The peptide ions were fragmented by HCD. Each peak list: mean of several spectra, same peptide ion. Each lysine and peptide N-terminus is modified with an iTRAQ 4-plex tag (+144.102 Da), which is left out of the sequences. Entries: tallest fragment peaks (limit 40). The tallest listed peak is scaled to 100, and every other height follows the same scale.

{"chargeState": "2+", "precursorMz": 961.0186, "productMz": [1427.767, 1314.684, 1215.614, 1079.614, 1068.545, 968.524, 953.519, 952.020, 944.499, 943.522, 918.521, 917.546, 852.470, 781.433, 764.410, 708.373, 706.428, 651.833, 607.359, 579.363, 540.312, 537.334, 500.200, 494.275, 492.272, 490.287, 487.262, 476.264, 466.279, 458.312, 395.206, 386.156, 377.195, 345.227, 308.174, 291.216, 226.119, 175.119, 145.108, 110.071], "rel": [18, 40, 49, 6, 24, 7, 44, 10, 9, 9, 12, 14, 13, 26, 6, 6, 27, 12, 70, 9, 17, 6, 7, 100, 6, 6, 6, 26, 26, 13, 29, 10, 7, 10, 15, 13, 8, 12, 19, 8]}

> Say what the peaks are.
[(494.275, "b3"), (607.359, "b4"), (1215.614, "y11"), (953.519, "y9"), (1314.684, "y12"), (395.206, "b2"), (706.428, "b5"), (476.264, "b3-H2O"), (781.433, "y7"), (466.279, "a3"), (1068.545, "y10"), (145.108, "whole tag"), (1427.767, "y13"), (308.174, "b1"), (852.470, "y8"), (175.119, "y1"), (952.020, "prec-H2O++"), (579.363, "a4"), (110.071, "imm H"), (377.195, "b2-H2O"), (968.524, "b7"), (764.410, "y7-NH3")]

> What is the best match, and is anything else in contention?
YSVIVFDTAPTGHTLR - confident

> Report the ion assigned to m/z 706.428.
The peak at m/z 706.428 is assigned to b5, which represents the first 5 residues (YSVIV), charge 1+.

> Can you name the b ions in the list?
b1, b2, b3, b4, b5 and b7.